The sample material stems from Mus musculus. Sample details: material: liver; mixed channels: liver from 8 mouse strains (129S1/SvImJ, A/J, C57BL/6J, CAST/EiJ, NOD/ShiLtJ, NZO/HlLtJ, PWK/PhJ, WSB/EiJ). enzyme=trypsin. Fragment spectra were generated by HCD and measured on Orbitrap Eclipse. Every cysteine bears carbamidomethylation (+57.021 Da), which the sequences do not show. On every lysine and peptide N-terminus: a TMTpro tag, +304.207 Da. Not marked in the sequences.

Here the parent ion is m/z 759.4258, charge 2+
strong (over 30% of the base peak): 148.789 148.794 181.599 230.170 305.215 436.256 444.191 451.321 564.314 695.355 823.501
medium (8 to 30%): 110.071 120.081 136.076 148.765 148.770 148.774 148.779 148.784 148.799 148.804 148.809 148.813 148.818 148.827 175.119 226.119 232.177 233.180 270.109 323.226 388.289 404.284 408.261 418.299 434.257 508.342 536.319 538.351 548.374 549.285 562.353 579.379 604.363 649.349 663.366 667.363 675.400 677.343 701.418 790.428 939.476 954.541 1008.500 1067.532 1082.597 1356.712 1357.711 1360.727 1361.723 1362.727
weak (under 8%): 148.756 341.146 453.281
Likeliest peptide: MQMPFQK
Confidence in the match: very strong
Mods: only the fixed ones
Mass error: -1.4 ppm
Matched intensity: 46%
Backbone bonds with an ion: 5 of 6
Ions assigned:
- 120.081: imm. F
- 305.215: tag ion
- 408.261: a1+
- 436.256: b1+
- 451.321: y1+
- 536.319: a2+
- 562.353: y2-NH3+
- 564.314: b2+
- 579.379: y2+
- 667.363: a3+
- 677.343: b3-H2O+
- 695.355: b3+
- 823.501: y4+
- 939.476: b5+
- 954.541: y5+
- 1067.532: b6+
- 1082.597: y6+